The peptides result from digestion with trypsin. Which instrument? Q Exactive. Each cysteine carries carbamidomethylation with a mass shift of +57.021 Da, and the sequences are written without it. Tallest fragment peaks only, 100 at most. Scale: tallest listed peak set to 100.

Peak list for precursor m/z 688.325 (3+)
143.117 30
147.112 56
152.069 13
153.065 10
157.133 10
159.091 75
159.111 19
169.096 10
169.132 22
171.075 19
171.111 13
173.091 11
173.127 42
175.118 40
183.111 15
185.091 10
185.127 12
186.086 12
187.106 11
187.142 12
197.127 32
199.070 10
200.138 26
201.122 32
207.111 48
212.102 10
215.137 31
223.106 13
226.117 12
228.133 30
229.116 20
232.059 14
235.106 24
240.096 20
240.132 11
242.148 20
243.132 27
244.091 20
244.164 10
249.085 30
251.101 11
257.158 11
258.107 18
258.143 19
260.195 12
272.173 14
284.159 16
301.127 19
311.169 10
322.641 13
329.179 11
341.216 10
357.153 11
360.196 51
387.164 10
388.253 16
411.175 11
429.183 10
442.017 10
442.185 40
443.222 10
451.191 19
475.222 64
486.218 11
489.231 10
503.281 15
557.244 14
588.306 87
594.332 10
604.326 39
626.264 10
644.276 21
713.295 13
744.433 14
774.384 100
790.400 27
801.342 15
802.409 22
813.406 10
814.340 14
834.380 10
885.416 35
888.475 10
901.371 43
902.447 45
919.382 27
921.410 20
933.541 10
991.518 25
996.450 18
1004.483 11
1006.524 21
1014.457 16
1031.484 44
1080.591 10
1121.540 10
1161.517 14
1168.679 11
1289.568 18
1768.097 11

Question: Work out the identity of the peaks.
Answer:
y6 774.384
y5 588.306
imm. W 159.091
y4 475.222
y3 360.196
y7 902.447
y8 1031.484
b8-18 901.371
y1 175.118
y7-17 885.416
b8 919.382
b5 644.276
b8-18^2+ 451.191
b2 301.127
b11 1289.568
b9-18 1014.457
b7-18 814.340
b4 557.244
b10 1161.517
b5^2+ 322.641
b6-18 713.295
b6-18^2+ 357.153
b3-18 411.175
b3 429.183
b5-18 626.264

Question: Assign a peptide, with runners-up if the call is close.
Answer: HYQQSSTSLEQWIDNAR (confidence 99%)

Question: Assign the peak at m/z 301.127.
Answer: The peak at m/z 301.127 comes from b2, that is, the first 2 residues (HY), charge 1+.

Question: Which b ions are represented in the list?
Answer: b2, b3, b4, b5, b8, b10 and b11.

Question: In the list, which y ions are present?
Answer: y1, y3, y4, y5, y6, y7 and y8.